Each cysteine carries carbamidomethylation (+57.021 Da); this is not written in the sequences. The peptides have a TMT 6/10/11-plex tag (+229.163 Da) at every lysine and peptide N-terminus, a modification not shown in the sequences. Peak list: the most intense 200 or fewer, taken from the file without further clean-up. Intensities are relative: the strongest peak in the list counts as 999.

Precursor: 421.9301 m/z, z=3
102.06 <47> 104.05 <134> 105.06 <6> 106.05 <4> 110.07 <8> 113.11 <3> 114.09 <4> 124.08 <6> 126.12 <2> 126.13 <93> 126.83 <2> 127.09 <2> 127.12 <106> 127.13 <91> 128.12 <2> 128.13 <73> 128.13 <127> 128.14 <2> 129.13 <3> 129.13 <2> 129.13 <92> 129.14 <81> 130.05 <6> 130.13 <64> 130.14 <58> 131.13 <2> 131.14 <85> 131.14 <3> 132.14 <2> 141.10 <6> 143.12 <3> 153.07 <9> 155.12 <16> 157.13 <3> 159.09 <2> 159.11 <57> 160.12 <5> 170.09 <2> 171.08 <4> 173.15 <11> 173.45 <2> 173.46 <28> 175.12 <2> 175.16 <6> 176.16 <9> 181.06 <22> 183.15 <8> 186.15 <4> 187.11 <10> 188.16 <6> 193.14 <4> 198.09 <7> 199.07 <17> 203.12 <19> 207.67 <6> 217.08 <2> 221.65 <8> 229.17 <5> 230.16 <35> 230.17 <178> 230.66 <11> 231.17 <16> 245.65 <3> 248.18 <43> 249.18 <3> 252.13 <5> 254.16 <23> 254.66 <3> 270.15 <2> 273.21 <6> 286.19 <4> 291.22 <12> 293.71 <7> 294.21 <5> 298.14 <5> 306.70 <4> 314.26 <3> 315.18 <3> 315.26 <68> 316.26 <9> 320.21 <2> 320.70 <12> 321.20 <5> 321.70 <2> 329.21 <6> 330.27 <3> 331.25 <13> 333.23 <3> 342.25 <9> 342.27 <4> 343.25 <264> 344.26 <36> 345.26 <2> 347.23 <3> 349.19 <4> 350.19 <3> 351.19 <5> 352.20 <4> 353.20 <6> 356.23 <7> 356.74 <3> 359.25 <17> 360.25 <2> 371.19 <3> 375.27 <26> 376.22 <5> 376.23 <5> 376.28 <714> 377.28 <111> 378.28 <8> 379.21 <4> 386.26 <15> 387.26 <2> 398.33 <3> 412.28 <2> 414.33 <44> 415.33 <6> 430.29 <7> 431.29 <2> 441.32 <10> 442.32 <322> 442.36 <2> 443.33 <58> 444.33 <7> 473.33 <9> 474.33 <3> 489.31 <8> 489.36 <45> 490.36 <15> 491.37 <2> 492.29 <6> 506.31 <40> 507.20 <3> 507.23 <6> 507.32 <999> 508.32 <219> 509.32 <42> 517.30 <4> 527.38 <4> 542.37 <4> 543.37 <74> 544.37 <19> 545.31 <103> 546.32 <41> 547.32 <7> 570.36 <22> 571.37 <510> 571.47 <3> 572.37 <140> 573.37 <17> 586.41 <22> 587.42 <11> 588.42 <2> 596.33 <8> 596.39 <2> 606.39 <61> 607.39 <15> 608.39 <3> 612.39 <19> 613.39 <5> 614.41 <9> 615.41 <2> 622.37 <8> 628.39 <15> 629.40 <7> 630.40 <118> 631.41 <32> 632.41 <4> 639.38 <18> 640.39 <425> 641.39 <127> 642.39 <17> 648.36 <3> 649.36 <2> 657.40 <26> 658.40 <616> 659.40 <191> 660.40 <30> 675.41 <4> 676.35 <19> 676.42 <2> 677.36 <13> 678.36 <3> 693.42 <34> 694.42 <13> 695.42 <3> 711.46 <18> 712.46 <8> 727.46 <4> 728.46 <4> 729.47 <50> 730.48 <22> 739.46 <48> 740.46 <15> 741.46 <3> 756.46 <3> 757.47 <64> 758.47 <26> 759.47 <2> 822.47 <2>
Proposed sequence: LVESVMK
Confidence in the match: near certain, 99%
Elemental formula: C51[13C]8H104N10[15N]2O15S; Calculated monoisotopic mass: 1262.7674 Da; Matched intensity: 86%; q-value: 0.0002; Organism: Homo sapiens; Observed mass: 1262.768 Da; Order taken from the database: none
Assignments: imm. E 102.06; imm. M 104.05; imm. M isotope 105.06; reporter 126.12; reporter 126.13; reporter 127.12; reporter 127.13; reporter 128.12; reporter 128.13; reporter 128.13; reporter 128.14; reporter 129.13; reporter 129.13; reporter 129.13; reporter 129.14; reporter 130.13; reporter 130.14; reporter 131.13; reporter 131.14; reporter 131.14; reporter isotope 132.14; internal SV-CO 159.11; internal SV-CO isotope 160.12; internal SV 187.11; internal ES-H2O 199.07; internal ES 217.08; cleaved tag 230.17; cleaved tag isotope 231.17; y2-NH3++ 245.65; y2++ 254.16; y2++ isotope 254.66; a1 315.26; a1 isotope 316.26; b1 343.25; b1 isotope 344.26; b1 2nd isotope 345.26; y1-NH3 359.25; y1-NH3 isotope 360.25; y1 376.28; y1 isotope 377.28; y1 2nd isotope 378.28; a2 414.33; a2 isotope 415.33; b2 442.32; b2 isotope 443.33; b2 2nd isotope 444.33; y2-H2O 489.31; y2 507.32; y2 isotope 508.32; a3 543.37; a3 isotope 544.37; b3 571.37; b3 isotope 572.37; b3 2nd isotope 573.37; y3 606.39; y3 isotope 607.39; y3 2nd isotope 608.39; a4 630.40; a4 isotope 631.41; a4 2nd isotope 632.41; b4-H2O 640.39; b4-H2O isotope 641.39; b4-H2O 2nd isotope 642.39; b4 658.40; b4 isotope 659.40; b4 2nd isotope 660.40; y4-H2O 675.41; y4-H2O isotope 676.42; y4 693.42; y4 isotope 694.42; y4 2nd isotope 695.42; a5 729.47; a5 isotope 730.48; b5-H2O 739.46; b5-H2O isotope 740.46; b5-H2O 2nd isotope 741.46; b5 757.47; b5 isotope 758.47; b5 2nd isotope 759.47

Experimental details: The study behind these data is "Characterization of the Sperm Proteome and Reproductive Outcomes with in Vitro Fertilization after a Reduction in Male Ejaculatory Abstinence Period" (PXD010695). Organism of origin: Homo sapiens. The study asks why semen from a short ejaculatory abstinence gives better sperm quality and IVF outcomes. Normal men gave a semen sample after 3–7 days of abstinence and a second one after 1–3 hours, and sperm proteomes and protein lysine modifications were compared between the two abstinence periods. Experimental condition: material: sperm from semen; clinical group: normal. The proteins were cleaved with trypsin. Instrument: Orbitrap Fusion; fragmentation: HCD.